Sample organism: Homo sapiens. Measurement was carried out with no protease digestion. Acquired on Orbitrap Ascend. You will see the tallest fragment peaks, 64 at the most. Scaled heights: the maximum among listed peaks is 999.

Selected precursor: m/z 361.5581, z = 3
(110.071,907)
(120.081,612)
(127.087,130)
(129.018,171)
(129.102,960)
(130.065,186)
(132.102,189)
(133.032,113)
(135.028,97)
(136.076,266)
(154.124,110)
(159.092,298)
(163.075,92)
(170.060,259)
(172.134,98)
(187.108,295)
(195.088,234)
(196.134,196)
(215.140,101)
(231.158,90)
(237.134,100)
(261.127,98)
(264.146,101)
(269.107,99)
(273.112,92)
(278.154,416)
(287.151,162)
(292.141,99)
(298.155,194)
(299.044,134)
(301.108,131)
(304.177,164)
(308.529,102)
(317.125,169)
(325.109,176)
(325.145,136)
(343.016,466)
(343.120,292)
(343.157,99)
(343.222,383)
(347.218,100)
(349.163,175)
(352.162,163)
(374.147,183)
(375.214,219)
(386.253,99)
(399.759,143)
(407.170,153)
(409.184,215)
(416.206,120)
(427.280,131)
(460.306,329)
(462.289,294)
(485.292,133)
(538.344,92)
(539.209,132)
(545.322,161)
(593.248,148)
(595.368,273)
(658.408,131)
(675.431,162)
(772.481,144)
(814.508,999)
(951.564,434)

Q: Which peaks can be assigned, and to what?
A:
* 110.071 = H immonium
* 120.081 = F immonium
* 132.102 = y1
* 287.151 = b2-NH3
* 304.177 = b2
* 347.218 = a3
* 375.214 = b3
* 538.344 = y4
* 545.322 = b5
* 595.368 = y5
* 658.408 = b6
* 814.508 = b7
* 951.564 = b8

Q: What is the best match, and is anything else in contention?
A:
- FRALGLRHL [very strong, 99%]